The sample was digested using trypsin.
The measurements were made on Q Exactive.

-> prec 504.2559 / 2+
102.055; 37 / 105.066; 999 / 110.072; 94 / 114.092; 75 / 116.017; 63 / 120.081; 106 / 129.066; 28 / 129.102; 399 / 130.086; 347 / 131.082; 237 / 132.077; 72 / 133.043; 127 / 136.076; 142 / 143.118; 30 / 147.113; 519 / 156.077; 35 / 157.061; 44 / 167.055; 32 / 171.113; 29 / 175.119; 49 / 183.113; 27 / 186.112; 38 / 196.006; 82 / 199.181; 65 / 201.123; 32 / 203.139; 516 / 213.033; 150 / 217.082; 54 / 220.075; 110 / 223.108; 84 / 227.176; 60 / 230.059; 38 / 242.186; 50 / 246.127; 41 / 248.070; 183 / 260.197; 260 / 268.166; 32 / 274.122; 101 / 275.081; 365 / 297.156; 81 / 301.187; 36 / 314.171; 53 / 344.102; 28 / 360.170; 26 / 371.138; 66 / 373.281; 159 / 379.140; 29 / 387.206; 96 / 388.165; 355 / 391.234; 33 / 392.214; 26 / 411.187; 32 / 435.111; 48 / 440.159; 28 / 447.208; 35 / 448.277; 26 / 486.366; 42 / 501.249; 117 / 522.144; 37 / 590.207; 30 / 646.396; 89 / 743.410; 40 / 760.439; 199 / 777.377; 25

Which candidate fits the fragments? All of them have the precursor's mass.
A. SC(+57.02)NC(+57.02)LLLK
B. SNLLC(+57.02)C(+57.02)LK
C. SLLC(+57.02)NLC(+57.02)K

Best fit: A
For the b and y ions, the match counts are 8 for A, 2 for B and 2 for C.

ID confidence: high, 99%
Fragment ions: 129.102 [y1-H2O], 130.086 [y1-NH3], 133.043 [Imm-C(cam)], 147.113 [y1], 220.075 [a2], 230.059 [b2-H2O], 242.186 [y2-H2O], 248.070 [b2], 260.197 [y2], 344.102 [b3-H2O], 373.281 [y3], 387.206 [internal C(+57.02)LL], 388.165 [internal NC(+57.02)L], 435.111 [internal C(+57.02)NC(+57.02)], 486.366 [y4], 501.249 [internal NC(+57.02)LL], 522.144 [b4], 646.396 [y5], 743.410 [y6-NH3], 760.439 [y6]